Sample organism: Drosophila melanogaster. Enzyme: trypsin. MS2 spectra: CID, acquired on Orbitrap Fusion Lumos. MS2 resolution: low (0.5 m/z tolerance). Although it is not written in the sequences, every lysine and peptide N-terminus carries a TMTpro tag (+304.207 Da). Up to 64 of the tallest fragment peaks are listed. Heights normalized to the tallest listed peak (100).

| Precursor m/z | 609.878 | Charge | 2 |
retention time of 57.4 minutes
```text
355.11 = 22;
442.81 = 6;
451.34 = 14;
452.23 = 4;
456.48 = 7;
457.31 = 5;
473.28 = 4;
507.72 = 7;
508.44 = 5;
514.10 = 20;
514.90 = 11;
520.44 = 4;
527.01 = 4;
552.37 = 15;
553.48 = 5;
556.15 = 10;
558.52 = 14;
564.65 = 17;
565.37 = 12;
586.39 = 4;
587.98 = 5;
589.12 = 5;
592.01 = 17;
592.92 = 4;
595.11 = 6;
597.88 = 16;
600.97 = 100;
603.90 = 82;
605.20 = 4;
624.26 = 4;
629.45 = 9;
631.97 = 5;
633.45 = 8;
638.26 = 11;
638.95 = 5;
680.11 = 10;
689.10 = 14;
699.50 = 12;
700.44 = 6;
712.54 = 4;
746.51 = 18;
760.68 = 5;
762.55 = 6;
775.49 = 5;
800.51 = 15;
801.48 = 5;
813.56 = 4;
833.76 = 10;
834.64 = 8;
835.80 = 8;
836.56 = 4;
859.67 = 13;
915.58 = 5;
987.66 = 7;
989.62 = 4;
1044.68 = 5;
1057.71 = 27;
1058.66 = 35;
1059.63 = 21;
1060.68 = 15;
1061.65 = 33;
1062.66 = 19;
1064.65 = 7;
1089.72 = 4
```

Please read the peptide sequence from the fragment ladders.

The 2+ precursor at m/z 609.878 corresponds to a neutral mass of 1217.741 Da.

The y series goes from the C-terminus, and its starting value is water plus a proton (19.018):
y? 473.28: +454.26 = a gap that this step does not resolve
y? 586.39: +113.11 = L/I
y? 699.50: +113.11 = L/I
y? 800.51: +101.01 = T
How far from the last y ion to MH+? 418.24 = N with the terminal +304.21

The b-ion series, read from the N-terminus, with a start of 1.007 (one proton):
b2 520.44: +519.43 = a gap, perhaps N + T, or Q + S, after taking off the terminal +304.21
b3 633.45: +113.01 = L/I
b4 746.51: +113.06 = L/I
b5 859.67: +113.16 = L/I
b6 987.66: +127.99 = Q
b7 1044.68: +57.02 = G
Going from the last b ion to the whole peptide (MH+ minus water): 156.06 = R

NTLLLQGR matches; calculated mass 1217.742 Da. The masses do not tell L from I, so that choice is not read from the ladders.

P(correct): 99%
Assignments: 600.97 -> precursor-H2O^2 | 746.51 -> b4 | 800.51 -> y7 | 859.67 -> b5 | 699.50 -> y6 | 633.45 -> b3 | 987.66 -> b6 | 700.44 -> y6 M+1 | 801.48 -> y7 M+1 | 1044.68 -> b7 | 473.28 -> y4 | 586.39 -> y5 | 520.44 -> b2